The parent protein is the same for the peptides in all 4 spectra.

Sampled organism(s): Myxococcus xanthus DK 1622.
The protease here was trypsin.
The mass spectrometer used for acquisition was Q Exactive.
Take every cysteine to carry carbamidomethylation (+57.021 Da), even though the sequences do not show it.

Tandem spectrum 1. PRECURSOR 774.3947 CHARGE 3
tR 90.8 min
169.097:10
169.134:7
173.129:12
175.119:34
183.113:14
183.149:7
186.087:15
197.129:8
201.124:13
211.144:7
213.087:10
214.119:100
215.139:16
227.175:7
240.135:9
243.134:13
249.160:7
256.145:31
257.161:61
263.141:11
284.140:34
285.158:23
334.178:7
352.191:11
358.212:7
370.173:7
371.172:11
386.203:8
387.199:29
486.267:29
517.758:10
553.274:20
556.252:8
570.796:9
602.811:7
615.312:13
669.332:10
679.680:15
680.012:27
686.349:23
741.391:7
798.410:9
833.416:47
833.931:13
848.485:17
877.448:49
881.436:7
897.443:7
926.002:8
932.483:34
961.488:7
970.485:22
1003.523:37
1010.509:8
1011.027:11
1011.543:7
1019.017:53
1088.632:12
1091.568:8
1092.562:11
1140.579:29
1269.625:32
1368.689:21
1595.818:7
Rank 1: VGGAPWSANLVEHAVFAEVPDR
Assignment confidence: 99%
Peak annotations:
175.119	y1
387.199	y3
486.267	y4
615.312	y5
686.349	y6
833.416	y7
932.483	y8
1003.523	y9
1140.579	y10
570.796	y10++
1269.625	y11
1368.689	y12
741.391	y13++
1595.818	y14
798.410	y14++
833.931	y15++
877.448	y16++
970.485	y17++
1019.017	y18++
214.119	b3
285.158	b4
370.173	y3-NH3
961.488	y17-H2O++
1010.509	y18-NH3++
257.161	a4
169.097	int(AP)
169.134	int(VP-CO)
186.087	int(AN)
197.129	int(VP)
213.087	int(PD)
256.145	int(PW-CO)
284.140	int(PW)
371.172	int(PWS)
386.203	int(SANL)
556.252	int(PWSAN)
669.332	int(PWSANL)

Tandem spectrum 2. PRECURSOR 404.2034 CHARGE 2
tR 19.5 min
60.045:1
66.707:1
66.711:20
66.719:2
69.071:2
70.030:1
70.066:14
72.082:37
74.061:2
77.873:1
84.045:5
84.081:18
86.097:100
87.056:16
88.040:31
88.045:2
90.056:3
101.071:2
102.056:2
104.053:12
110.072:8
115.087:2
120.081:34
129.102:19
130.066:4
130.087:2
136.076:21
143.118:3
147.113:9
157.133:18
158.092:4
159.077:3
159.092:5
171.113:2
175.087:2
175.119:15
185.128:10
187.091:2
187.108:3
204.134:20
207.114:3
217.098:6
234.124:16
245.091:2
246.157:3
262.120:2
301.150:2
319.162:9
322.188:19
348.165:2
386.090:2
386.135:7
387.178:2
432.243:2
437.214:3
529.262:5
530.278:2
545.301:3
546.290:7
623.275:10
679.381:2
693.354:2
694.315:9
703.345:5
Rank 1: NFNLDGK
Assignment confidence: 99%
Peak annotations:
147.113	y1
204.134	y2
319.162	y3
432.243	y4
546.290	y5
693.354	y6
262.120	b2
129.102	y1-H2O
130.087	y1-NH3
187.108	y2-NH3
301.150	y3-H2O
529.262	y5-NH3
245.091	b2-NH3
87.056	a1
234.124	a2
348.165	a3
84.081	imm(K-NH3)
86.097	imm(L/I)
88.040	imm(D)
120.081	imm(F)

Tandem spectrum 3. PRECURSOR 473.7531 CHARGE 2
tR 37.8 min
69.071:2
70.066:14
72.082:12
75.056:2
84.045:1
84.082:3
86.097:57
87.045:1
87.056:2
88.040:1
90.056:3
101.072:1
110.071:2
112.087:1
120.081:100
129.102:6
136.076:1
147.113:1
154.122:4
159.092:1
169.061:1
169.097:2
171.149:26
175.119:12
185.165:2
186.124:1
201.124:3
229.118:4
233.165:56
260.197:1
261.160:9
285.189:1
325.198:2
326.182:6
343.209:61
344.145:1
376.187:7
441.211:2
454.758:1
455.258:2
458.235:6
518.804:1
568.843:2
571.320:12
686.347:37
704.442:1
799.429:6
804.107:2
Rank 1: FLDLDPAR
Assignment confidence: 99%
Peak annotations:
175.119	y1
343.209	y3
458.235	y4
571.320	y5
686.347	y6
799.429	y7
261.160	b2
376.187	b3
325.198	y3-H2O
326.182	y3-NH3
441.211	y4-NH3
233.165	a2
169.097	int(PA)
201.124	int(LD-CO)
229.118	int(LD)
344.145	int(DLD)
70.066	imm(P)
86.097	imm(L/I)
88.040	imm(D)
112.087	imm(R-NH3)
120.081	imm(F)

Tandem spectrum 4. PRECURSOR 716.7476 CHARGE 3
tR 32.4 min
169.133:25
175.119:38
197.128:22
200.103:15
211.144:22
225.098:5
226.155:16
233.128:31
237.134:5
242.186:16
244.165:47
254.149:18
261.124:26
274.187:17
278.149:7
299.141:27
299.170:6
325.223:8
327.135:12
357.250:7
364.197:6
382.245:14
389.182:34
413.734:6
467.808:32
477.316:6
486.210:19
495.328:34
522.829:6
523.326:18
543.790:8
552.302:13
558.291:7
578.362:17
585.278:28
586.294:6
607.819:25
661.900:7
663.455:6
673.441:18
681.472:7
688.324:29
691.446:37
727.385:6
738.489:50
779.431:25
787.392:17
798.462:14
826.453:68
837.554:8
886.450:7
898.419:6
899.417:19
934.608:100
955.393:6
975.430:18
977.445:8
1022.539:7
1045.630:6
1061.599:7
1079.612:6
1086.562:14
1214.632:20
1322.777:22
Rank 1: LKNFSHVPYQPVGPVKLPK
Assignment confidence: 99%
Peak annotations:
244.165	y2
357.250	y3
681.472	y6
738.489	y7
837.554	y8
934.608	y9
467.808	y9++
1322.777	y12
661.900	y12++
242.186	b2
727.385	b6
364.197	b6++
826.453	b7
413.734	b7++
543.790	b9++
1214.632	b10
607.819	b10++
226.155	y2-H2O
523.326	y10-NH3++
798.462	a7
254.149	int(PVG)
325.223	int(PVK)
382.245	int(GPVK)
389.182	int(PYQ)
486.210	int(NFSH)
578.362	int(PVGPVK)

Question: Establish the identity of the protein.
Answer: Terpene synthase (MXAN_6247, Q1CYZ7).

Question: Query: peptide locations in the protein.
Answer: VGGAPWSANLVEHAVFAEVPDR (197-218), LKNFSHVPYQPVGPVKLPK (374-392), FLDLDPAR (643-650), NFNLDGK (680-686).

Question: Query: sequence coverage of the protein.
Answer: 56 of 755 residues, which is 7%.